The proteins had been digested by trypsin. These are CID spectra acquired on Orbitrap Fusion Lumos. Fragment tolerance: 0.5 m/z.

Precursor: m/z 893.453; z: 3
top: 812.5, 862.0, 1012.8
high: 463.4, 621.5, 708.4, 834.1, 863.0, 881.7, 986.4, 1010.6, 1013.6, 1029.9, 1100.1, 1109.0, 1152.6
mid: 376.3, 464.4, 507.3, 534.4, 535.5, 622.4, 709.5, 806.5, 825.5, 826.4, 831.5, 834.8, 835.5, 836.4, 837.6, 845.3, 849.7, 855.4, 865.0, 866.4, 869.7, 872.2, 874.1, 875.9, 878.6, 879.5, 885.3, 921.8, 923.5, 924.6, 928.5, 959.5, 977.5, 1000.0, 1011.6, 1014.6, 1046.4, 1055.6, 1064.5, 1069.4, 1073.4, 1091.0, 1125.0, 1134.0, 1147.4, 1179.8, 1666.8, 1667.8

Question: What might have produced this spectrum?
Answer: DEPAELK(tmt)PDSEDLSSQSSASK(tmt)
Conf.: secure

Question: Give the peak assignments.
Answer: 376.3 -> y(1), 463.4 -> y(2), 534.4 -> y(3), 621.5 -> y(4), 708.4 -> y(5), 923.5 -> y(7), 1010.6 -> y(8), 1666.8 -> y(14), 834.1 -> y(14)(2+), 1012.8 -> y(15)(2+), 1069.4 -> y(16)(2+), 1134.0 -> y(17)(2+), 812.5 -> y(19)(3+), 855.4 -> y(20)(3+), 878.6 -> b(14)(2+), 986.4 -> b(16)(2+), 1029.9 -> b(17)(2+), 1073.4 -> b(18)(2+), 1109.0 -> b(19)(2+), 869.7 -> b(14)-H2O(2+), 464.4 -> y(2) iso1, 535.5 -> y(3) iso1, 622.4 -> y(4) iso1, 709.5 -> y(5) iso1, 924.6 -> y(7) iso1, 1011.6 -> y(8) iso1

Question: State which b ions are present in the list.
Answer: b14, b16, b17, b18 and b19.

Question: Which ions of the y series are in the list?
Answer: y1, y2, y3, y4, y5, y7, y8, y14, y15, y16, y17, y19 and y20.

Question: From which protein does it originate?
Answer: E3 ubiquitin-protein ligase BRE1A (RNF20, Q5VTR2), residues 531 to 551.

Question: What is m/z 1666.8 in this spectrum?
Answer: Peak at m/z 1666.8, assigned y(14): the last 14 residues (PDSEDLSSQSSASK), charge 1+.